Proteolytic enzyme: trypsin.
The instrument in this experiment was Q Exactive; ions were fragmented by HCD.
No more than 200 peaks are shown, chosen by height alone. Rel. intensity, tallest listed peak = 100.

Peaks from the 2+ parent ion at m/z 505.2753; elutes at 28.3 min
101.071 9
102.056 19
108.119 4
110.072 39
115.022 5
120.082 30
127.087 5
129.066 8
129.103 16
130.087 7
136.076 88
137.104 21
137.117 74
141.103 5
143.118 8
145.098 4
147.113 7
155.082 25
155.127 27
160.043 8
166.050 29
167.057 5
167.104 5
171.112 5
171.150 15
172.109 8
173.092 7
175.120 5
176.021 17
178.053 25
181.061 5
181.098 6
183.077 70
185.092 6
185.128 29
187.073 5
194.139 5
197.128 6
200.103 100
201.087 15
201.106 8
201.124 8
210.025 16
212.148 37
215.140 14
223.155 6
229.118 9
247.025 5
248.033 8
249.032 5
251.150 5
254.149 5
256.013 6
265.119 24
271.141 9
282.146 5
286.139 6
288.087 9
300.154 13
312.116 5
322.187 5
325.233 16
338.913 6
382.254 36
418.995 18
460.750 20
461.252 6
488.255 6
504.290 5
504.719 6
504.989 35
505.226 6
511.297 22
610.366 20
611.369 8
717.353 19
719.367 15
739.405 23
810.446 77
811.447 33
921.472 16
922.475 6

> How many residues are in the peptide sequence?
10 residues in total.

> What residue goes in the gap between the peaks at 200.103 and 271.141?
Gap of 71.038 observed, consistent with residue mass 71.037 for alanine (A).

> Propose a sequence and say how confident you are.
AQAEVEGLGK(+8) 99%

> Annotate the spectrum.
155.13 y1 +K(+8) | 212.15 y2 +G | 325.23 y3 +L | 382.25 y4 +G | 511.30 y5 +E | 610.37 y6 +V | 739.41 y7 +E | 810.45 y8 +A | 200.10 b2 +AQ | 271.14 b3 +A | 137.12 y1-H2O | 194.14 y2-H2O | 921.47 y9-NH3 | 460.75 y9-H2O^2 | 183.08 b2-NH3 | 172.11 a2 | 282.15 int AEV-H2O | 286.14 int VEG | 300.15 int AEV | 101.07 Q immonium | 102.06 E immonium | 201.11 b2+i | 461.25 y9-H2O^2+i | 611.37 y6+i | 811.45 y8+i | 922.48 y9-NH3+i